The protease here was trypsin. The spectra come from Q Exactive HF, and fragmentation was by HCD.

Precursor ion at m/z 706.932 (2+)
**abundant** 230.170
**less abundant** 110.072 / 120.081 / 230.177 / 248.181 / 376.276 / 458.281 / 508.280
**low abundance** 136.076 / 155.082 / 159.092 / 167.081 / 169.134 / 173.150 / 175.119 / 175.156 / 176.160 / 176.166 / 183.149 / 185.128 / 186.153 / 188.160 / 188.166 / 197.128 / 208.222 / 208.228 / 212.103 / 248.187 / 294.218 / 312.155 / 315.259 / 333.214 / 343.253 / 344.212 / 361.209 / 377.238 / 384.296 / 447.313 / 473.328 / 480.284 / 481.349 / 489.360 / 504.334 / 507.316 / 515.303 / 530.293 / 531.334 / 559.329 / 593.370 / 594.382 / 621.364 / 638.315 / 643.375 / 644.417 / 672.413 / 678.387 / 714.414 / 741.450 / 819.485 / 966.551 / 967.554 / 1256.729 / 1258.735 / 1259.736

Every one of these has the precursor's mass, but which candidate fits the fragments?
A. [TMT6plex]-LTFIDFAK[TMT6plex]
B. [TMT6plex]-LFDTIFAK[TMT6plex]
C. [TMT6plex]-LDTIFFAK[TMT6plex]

C

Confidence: secure, 99%
Matched peaks: {"y1": 376.276, "y2": 447.313, "y3": 594.382, "y4": 741.450, "b1": 343.253, "b2": 458.281, "b3": 559.329, "b4": 672.413, "b5": 819.485, "b6": 966.551, "a1": 315.259, "a3": 531.334, "a4": 644.417, "F immonium": 120.081, "cleaved tag": 230.170}